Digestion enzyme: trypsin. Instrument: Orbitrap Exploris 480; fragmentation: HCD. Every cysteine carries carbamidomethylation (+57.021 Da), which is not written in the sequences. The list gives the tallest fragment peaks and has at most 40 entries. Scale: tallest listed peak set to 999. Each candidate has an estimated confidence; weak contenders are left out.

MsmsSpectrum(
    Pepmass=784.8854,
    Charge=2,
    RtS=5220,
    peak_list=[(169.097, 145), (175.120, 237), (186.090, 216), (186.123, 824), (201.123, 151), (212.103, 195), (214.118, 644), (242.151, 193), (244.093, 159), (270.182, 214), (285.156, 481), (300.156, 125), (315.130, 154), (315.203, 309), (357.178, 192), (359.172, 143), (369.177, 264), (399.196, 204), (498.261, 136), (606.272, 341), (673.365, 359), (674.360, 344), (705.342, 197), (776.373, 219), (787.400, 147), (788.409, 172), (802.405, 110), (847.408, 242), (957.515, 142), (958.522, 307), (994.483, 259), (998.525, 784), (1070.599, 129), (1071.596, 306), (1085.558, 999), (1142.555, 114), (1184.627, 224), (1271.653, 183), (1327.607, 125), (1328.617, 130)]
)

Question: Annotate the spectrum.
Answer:
- 606.272: y6
- 705.342: y7 +V
- 776.373: y8 +A
- 847.408: y9 +A
- 994.483: y10 +F
- 1327.607: y13 +DAF
- 242.151: b2 +IQ
- 357.178: b3 +D
- 1328.617: y13 M+1

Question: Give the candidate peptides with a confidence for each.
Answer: IQDAFFAAVGGTDEK
Confidence: 99%

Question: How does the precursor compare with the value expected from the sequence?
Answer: With a calculated m/z of 784.8832, the error comes to +2.8 ppm.

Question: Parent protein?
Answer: Branched-chain-amino-acid aminotransferase (ilvE, Q1LR47), residues 284 to 298.

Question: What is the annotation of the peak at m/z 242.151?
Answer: That peak, m/z 242.151, is b2: the first 2 residues (IQ), charge 1+.

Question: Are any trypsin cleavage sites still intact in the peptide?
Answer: No.